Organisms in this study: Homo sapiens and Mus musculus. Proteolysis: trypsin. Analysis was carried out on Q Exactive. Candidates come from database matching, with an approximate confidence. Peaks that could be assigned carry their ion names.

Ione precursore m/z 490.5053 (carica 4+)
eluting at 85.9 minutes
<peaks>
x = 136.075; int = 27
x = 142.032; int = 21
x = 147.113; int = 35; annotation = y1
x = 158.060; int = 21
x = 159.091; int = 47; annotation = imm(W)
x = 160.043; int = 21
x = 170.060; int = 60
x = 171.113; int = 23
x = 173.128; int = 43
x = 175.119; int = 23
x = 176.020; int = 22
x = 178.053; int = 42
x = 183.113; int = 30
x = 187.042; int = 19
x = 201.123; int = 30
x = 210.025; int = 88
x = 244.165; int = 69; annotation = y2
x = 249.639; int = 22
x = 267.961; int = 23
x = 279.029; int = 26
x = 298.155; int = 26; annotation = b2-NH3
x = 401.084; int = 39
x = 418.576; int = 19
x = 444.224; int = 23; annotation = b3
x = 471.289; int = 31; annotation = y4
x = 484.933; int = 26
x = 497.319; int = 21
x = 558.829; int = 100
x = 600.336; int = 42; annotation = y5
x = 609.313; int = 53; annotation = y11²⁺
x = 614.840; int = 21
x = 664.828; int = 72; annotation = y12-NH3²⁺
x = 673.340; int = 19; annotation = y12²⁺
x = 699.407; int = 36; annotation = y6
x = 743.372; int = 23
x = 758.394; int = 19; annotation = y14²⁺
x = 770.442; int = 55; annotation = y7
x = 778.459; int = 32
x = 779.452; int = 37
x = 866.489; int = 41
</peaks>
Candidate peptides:
* WKEVAQDCTKAVELNPK (0.99)
Mods: none | Chemical formula: C86H139N23O27S | Mass error: -0.5 ppm | Intensity explained: 37% | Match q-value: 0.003 | Observed mass: 1957.992 Da